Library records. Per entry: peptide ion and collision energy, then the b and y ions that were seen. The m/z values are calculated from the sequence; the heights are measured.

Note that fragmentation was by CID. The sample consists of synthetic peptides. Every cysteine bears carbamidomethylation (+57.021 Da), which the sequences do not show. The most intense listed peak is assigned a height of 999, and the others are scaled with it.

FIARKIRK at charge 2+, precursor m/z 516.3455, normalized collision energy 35
244.653:10 (b4++);261.160:100 (b2);303.214:30 (y2);332.197:30 (b3);365.242:30 (b6++);
386.269:40 (y6++);416.298:150 (y3);443.293:999 (b7++);488.298:120 (b4);544.393:140 (y4);
616.393:70 (b5);700.494:20 (y5);729.477:230 (b6);771.531:30 (y6);884.615:30 (y7);
885.578:30 (b7)

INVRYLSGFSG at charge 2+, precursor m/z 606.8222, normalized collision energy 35
228.134:74 (b2);310.140:63 (y3);323.687:11 (b5++);327.203:42 (b3);367.161:53 (y4);
380.229:32 (b6++);423.745:32 (b7++);443.725:32 (y8++);452.256:63 (b8++);454.193:347 (y5);
483.304:158 (b4);493.259:347 (y9++);525.790:463 (b9++);550.280:168 (y10++);567.277:221 (y6);
569.306:999 (b10++);646.367:126 (b5);730.341:105 (y7);759.451:704 (b6);846.483:400 (b7);
886.442:116 (y8);903.505:200 (b8);985.510:158 (y9);1050.573:652 (b9);1099.553:53 (y10)

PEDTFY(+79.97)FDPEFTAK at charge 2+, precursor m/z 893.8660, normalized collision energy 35
319.198:30 (y3);342.130:140 (b3);443.177:50 (b4);466.266:70 (y4);477.732:10 (y8++);
590.246:80 (b5);595.309:10 (y5);672.781:60 (y10++);692.361:999 (y6);723.305:30 (y11++);
780.818:70 (y12++);807.388:140 (y7);833.275:180 (b6);845.340:210 (y13++);954.457:280 (y8);
980.344:80 (b7);1095.371:559 (b8);1197.486:340 (y9);1321.466:60 (b10);1344.555:160 (y10);
1445.602:100 (y11);1468.534:20 (b11);1560.629:100 (y12);1569.582:10 (b12);1640.619:30 (b13)

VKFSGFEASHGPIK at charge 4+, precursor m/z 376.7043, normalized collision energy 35
130.602:40 (y2++);147.113:30 (y1);207.639:20 (y4++);228.171:50 (b2);237.138:20 (y7+++);
260.197:40 (y2);276.169:40 (y5++);280.152:30 (y8+++);319.685:629 (y6++);329.175:290 (y9+++);
333.684:120 (b6++);348.182:50 (y10+++);355.203:460 (y7++);357.250:20 (y3);364.182:60 (b10+++);
398.205:80 (b7++);414.271:60 (y4);415.540:30 (b12+++);419.725:460 (y8++);426.216:400 (y12+++);
433.724:20 (b8++);453.235:20 (b13+++);462.271:20 (b4);468.914:999 (y13+++);493.259:200 (y9++);
519.293:120 (b5);521.769:150 (y10++);551.330:20 (y5);565.285:50 (y11++);574.280:30 (b11++);
622.807:20 (b12++);638.362:40 (y6);666.361:50 (b6)

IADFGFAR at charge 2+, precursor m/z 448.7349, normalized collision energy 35
175.119:60 (y1);185.128:290 (b2);246.156:40 (y2);300.155:190 (b3);356.674:30 (y6++);
392.193:60 (y7++);393.224:70 (y3);504.245:40 (b5);597.314:230 (y5);651.314:20 (b6);
712.341:999 (y6);722.351:20 (b7);783.378:190 (y7)

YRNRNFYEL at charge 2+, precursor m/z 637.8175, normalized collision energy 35
261.145:40 (y2);295.662:50 (b4++);320.172:70 (b2);352.683:160 (b5++);424.208:20 (y3);
426.217:110 (b6++);434.215:40 (b3);478.235:20 (y7++);507.749:190 (b7++);556.286:70 (y8++);
571.276:10 (y4);572.270:999 (b8++);590.316:80 (b4);704.359:20 (b5);841.420:50 (y6);
851.427:10 (b6);955.463:210 (y7)

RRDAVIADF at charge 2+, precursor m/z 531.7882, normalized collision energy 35
250.140:10 (b4++);281.113:20 (y2);299.675:30 (b5++);313.210:10 (b2);356.217:40 (b6++);
391.735:60 (b7++);428.236:30 (b3);449.249:999 (b8++)

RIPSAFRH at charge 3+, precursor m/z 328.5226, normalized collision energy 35
156.077:999 (y1);184.126:33 (b3++);227.642:50 (b4++);230.127:216 (y3++);263.161:33 (b5++);
265.645:233 (y4++);270.192:283 (b2);309.161:117 (y5++);312.178:316 (y2);357.688:117 (y6++);
414.230:316 (y7++);414.746:716 (b7++);454.277:216 (b4);459.246:433 (y3);525.314:117 (b5);
530.283:133 (y4);617.315:33 (y5)

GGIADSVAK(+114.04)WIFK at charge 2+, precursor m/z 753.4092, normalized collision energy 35
228.134:30 (b3);294.181:240 (y2);299.171:100 (b4);407.265:190 (y3);414.198:100 (b5);
453.763:10 (y6++);457.241:10 (b9++);501.230:50 (b6);503.298:30 (y7++);546.814:40 (y8++);
593.345:759 (y4);600.299:150 (b7);604.327:60 (y9++);606.822:30 (b11++);639.846:350 (y10++);
671.336:180 (b8);680.356:30 (b12++);696.388:539 (y11++);724.898:250 (y12++);835.482:490 (y5);
906.520:999 (y6);913.474:400 (b9);1005.588:240 (y7);1092.620:380 (y8);1099.553:180 (b10);
1207.647:210 (y9);1212.637:380 (b11);1278.684:70 (y10);1359.706:200 (b12)

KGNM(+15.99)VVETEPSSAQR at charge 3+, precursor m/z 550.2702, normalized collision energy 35
231.127:20 (y4++);303.178:10 (y2);323.173:609 (b6++);374.215:30 (y3);387.694:30 (b7++);
438.218:100 (b8++);461.247:50 (y4);502.740:869 (b9++);594.782:20 (b11++);638.298:20 (b12++);
645.339:999 (b6);673.816:10 (b13++);737.846:20 (b14++);774.381:90 (b7);875.422:40 (y8);
1004.464:210 (y9)